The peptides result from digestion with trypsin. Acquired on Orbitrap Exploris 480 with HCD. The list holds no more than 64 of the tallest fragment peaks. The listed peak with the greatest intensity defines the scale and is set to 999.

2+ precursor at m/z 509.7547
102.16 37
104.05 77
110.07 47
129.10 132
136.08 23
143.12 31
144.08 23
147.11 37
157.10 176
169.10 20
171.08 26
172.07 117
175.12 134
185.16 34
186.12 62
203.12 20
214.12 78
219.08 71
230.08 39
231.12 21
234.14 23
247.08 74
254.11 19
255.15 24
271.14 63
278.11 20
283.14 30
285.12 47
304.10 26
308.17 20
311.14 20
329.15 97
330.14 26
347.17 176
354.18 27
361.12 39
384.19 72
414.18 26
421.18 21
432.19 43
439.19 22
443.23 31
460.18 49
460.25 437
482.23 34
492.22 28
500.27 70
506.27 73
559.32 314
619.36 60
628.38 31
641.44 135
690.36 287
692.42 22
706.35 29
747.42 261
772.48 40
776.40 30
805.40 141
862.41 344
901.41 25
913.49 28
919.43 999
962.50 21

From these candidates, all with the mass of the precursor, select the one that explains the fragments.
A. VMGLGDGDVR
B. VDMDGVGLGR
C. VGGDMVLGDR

C, i.e. VGGDMVLGDR.

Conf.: 99%
Matched peaks: 104.05 is immonium M | 129.10 is a2 | 157.10 is b2 | 175.12 is y1 | 186.12 is a3 | 203.12 is int MV-CO | 214.12 is b3 | 219.08 is int DM-CO | 230.08 is int GGD | 231.12 is int MV | 247.08 is int DM | 304.10 is int GDM | 311.14 is b4-H2O | 329.15 is b4 | 330.14 is y3-NH3 | 347.17 is y3 | 361.12 is int GGDM | 432.19 is a5 | 443.23 is y4-NH3 | 460.18 is b5 | 460.25 is y4 | 559.32 is y5 | 690.36 is y6 | 805.40 is y7 | 862.41 is y8 | 919.43 is y9